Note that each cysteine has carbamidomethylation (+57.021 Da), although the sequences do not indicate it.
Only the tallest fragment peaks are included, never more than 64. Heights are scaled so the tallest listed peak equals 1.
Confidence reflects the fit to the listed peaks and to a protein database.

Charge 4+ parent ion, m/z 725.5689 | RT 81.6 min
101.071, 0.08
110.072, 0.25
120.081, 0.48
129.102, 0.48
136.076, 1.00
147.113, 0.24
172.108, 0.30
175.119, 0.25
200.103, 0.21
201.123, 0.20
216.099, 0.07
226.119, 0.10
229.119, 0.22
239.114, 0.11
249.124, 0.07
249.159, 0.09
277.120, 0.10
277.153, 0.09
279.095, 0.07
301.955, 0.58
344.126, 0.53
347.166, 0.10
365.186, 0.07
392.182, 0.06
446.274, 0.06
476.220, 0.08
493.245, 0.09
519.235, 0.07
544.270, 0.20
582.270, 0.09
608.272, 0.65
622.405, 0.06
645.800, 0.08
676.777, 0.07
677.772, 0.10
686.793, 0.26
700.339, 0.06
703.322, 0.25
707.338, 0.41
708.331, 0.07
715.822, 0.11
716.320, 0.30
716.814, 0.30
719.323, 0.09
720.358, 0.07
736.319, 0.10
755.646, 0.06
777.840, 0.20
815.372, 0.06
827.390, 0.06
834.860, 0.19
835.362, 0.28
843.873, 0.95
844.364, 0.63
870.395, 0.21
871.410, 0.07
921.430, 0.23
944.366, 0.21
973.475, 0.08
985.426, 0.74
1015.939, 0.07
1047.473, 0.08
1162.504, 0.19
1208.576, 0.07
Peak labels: 147.113 y1 +K, 365.186 y3 +M[+15.9949]A, 493.245 y4 +Q, 608.272 y5 +D, 707.338 y6 +V, 870.395 y7 +Y, 985.426 y8 +D, 239.114 b2 +HT, 700.339 b6, 815.372 b7 +D, 686.793 b11^2, 736.319 b12^2 +V, 843.873 b14^2 +TN, 129.102 y1-H2O, 201.123 y2-NH3, 476.220 y4-NH3, 544.270 y5-CH4SO, 921.430 y8-CH4SO, 777.840 b13-H2O^2, 834.860 b14-H2O^2, 835.362 b14-NH3^2, 216.099 int. TN, 229.119 int. LD, 249.159 int. YL-CO, 277.153 int. YL, 279.095 int. DY, 344.126 int. PMD, 392.182 int. YLD, 101.071 immonium Q, 110.072 immonium H, 136.076 immonium Y
First choice: HTNAYLDCHLM[+15.9949]VTNPMDYVDQM[+15.9949]AK
Certainty: 99%
Molecular formula: C122H187N33O41S4
Precursor mass error: +0.7 ppm
Backbone bonds with an ion: 13 of 23
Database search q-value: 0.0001
Precursor neutral mass: 2898.246 Da
Stretches of unproven order: H1-T2, N3-L6, C8-M11, T13-N14, P15-M16, M22-A23

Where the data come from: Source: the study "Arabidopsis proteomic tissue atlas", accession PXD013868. The sample comes from Arabidopsis thaliana. Conditions of this sample: strain: Columbia-0; genotype: wild type. The digesting enzyme was trypsin. Precursors were fragmented using HCD; instrument: Q Exactive HF.